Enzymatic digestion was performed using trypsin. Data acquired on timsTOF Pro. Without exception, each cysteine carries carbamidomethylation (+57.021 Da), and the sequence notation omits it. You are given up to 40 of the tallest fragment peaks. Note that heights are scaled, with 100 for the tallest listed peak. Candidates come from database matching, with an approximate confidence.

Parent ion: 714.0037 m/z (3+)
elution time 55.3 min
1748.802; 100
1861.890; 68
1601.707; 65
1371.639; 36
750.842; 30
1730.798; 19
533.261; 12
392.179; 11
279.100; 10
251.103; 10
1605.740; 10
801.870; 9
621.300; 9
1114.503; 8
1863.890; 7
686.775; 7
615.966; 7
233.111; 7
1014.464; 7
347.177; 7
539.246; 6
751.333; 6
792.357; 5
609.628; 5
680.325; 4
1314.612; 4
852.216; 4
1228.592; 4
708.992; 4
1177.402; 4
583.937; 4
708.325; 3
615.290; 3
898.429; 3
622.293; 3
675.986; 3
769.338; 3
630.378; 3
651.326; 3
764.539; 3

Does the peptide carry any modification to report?
Negative.

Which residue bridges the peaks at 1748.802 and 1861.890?
Measured gap 113.088 versus residue mass 113.084: a match to leucine or isoleucine (L/I).

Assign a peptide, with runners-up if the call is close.
DYLFTEGSITDHEVNANSK (almost certain)

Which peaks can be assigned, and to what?
533.261 y5, 898.429 y8, 1114.503 y10, 1314.612 y12, 1371.639 y13, 750.842 y14^2, 1601.707 y15, 1748.802 y16, 1861.890 y17, 621.300 y17^3, 279.100 b2, 392.179 b3, 539.246 b4, 769.338 b6, 792.357 y15-H2O^2, 1730.798 y16-H2O, 622.293 b5-H2O, 751.333 b6-H2O, 251.103 a2, 708.325 p-NH3^3